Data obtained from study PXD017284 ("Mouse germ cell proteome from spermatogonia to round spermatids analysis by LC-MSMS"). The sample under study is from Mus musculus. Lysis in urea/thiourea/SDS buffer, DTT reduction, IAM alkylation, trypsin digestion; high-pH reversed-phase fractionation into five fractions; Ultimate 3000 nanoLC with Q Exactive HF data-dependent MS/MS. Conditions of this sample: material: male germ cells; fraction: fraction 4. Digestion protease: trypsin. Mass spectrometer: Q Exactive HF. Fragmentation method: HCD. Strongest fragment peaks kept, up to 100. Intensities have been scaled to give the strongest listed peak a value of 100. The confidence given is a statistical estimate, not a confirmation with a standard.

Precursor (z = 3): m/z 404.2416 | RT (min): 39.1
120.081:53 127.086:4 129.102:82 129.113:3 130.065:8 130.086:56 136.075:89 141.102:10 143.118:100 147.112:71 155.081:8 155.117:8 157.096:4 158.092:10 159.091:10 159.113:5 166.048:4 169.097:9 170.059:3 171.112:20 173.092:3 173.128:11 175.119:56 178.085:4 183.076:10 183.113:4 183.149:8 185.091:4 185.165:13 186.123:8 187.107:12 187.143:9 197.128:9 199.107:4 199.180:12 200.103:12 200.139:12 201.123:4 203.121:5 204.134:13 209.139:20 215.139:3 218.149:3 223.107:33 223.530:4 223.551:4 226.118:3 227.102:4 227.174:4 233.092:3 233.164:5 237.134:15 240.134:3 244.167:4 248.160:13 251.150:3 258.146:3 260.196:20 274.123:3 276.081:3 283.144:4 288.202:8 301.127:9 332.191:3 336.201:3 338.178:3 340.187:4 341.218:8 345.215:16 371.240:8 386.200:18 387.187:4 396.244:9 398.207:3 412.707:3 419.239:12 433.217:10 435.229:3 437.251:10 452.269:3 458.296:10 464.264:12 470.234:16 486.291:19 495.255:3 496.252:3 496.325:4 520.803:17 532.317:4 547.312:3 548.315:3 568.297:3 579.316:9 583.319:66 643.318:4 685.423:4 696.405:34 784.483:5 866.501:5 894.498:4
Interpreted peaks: y1-H2O at 129.102 | immonium R at 129.113 | y1-NH3 at 130.086 | a2 at 143.118 | y1 at 147.112 | b2 at 171.112 | y2 at 248.160 | y3 at 345.215 | ITR internal at 371.240 | y4 at 458.296 | y8^2+ at 464.264 | TRPD internal at 470.234 | y9^2+ at 520.803 | b8 at 866.501
Proposed peptide: GIITRPDLPTK
Conf.: confident
Molecular formula: C54H95N15O16
Monoisotopic mass: 1209.7081 Da
Share of listed intensity explained: 33%
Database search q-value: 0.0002
Measured neutral mass: 1209.703 Da